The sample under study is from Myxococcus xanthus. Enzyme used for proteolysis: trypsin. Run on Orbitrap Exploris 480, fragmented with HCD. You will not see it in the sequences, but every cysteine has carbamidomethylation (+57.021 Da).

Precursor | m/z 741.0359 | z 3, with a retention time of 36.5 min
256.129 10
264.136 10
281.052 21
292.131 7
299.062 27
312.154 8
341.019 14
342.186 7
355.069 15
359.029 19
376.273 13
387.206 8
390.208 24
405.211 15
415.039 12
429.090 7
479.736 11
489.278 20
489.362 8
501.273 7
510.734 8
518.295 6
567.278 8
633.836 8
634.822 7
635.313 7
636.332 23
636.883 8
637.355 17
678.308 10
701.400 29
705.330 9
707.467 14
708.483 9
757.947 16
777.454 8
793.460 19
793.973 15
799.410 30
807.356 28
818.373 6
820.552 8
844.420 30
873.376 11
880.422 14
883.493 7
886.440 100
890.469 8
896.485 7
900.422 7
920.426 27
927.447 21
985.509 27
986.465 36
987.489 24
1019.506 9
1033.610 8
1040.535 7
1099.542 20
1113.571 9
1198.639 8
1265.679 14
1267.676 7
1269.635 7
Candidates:
1. QYLISSMGLDQVSYFVSQR (99%)
Mods: none
Molecular formula: C99H153N25O31S
Error: -1.2 ppm
Observed mass: 2220.086 Da
Fragment matches:
a2	264.136
b2	292.131
b3-H2O	387.206
y3	390.208
b3	405.211
y4	489.278
b4-NH3	501.273
b4	518.295
y6	799.410
b8	880.422
y7	886.440
y8	985.509
y9	1113.571